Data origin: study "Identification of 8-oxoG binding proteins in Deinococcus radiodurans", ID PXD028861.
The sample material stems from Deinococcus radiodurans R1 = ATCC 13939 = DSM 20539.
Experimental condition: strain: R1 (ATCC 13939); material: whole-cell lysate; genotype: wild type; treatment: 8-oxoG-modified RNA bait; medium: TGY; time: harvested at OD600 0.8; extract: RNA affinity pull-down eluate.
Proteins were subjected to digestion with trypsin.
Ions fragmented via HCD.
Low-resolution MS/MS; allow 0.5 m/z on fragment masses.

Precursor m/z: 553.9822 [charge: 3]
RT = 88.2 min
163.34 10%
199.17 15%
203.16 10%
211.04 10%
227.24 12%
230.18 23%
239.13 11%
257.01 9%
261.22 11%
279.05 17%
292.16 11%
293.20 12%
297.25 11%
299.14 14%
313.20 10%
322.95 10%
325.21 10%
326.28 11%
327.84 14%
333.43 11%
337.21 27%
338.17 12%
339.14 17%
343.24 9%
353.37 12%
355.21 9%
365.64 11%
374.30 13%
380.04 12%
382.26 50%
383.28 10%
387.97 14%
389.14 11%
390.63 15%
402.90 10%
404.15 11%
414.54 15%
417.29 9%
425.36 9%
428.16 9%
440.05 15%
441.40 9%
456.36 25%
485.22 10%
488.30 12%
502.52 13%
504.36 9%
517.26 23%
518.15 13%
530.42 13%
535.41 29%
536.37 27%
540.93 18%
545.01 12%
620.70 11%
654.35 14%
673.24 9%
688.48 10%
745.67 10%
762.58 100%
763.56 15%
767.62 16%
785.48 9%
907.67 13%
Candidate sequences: {"TQIIISEIPYQLNK": "99%"}
PTMs: none
Calculated monoisotopic mass: 1658.9243 Da
Intensity explained: 25%
Bond coverage: 8 of 13
Source protein: DNA gyrase subunit A (gyrA, Q9RT53)
Protein positions: 251-264
Peak assignments:
mz,ion
230.18,b2
261.22,y2
325.21,b3-H2O
326.28,b3-NH3
333.43,y5^2
343.24,b3
374.30,y3
456.36,b4
762.58,y6
763.56,y6 13C
785.48,b7